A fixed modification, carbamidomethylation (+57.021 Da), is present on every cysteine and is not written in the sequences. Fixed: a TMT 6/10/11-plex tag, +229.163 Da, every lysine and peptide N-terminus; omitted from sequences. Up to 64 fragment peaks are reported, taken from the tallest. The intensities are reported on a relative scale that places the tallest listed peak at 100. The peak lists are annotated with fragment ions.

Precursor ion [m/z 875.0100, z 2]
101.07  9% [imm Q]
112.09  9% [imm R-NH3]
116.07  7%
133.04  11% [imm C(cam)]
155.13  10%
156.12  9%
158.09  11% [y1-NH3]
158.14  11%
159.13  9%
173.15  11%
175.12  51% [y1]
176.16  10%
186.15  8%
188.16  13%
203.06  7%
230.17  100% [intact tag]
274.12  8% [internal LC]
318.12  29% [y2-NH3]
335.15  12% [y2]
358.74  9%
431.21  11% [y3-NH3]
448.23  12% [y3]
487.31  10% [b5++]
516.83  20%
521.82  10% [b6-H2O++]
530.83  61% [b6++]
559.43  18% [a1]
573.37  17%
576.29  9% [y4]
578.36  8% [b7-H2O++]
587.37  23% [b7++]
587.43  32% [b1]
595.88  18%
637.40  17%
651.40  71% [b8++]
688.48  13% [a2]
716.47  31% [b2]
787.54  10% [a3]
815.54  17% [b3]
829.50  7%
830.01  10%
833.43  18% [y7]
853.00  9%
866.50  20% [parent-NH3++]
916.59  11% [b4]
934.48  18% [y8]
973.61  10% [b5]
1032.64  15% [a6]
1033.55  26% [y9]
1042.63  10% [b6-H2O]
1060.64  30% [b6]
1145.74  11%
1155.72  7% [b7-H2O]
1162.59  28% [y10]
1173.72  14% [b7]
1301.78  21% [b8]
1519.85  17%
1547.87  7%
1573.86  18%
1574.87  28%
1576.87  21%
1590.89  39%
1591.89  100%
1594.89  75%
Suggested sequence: KEVTGSIQLCR (confident)
Modified residues: only the fixed ones
Calculated mass: 1748.0020 Da
Precursor mass error: +1.9 ppm
Bond coverage: 10 of 10
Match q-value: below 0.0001
Species: Mus musculus
Order not fixed by the main ion series: none

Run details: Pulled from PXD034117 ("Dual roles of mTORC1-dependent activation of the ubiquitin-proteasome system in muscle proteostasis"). The biological material was derived from Mus musculus. The sample: material: skeletal muscle. Cleavage enzyme: trypsin. The instrument used was Q Exactive HF.